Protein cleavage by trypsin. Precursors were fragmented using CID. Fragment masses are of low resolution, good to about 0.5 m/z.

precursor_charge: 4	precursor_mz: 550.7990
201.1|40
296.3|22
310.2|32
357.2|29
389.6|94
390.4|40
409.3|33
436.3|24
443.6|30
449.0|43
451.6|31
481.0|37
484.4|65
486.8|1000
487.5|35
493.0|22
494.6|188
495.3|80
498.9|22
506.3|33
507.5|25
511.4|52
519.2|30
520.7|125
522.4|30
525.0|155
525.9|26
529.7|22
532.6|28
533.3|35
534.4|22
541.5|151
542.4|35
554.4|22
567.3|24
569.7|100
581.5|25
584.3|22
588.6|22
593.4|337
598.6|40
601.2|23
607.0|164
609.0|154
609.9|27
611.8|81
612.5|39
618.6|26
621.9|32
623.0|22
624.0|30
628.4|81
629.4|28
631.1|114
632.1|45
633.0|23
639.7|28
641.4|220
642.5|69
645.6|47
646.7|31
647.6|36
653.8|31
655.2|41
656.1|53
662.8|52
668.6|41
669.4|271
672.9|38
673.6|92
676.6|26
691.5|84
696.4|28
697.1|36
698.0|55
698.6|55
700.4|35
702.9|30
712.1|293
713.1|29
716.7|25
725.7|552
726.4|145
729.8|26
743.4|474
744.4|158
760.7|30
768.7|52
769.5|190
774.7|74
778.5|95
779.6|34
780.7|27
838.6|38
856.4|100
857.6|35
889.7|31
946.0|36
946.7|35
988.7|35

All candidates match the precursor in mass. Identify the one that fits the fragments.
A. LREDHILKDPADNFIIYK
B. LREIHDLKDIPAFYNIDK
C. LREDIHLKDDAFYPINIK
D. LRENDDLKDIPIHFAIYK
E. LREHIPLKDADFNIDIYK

D
Ion matches (b and y): 11 for A, 9 for B, 13 for C, 28 for D and 9 for E.

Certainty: 0.99
Ion assignments:
* 310.2 = y2
* 389.6 = y6^2
* 486.8 = y12^3
* 495.3 = b4-H2O
* 520.7 = b13^3
* 525.0 = y13^3
* 541.5 = b9-H2O^2
* 569.7 = b14^3
* 593.4 = b15^3
* 607.0 = b10^2
* 609.0 = y10^2
* 628.4 = b5
* 629.4 = b5 isotope
* 631.1 = b16^3
* 641.4 = y5
* 642.5 = y5 isotope
* 712.1 = b12^2
* 743.4 = b6
* 744.4 = b6 isotope
* 778.5 = y6
* 779.6 = y6 isotope
* 856.4 = b7
* 857.6 = b7 isotope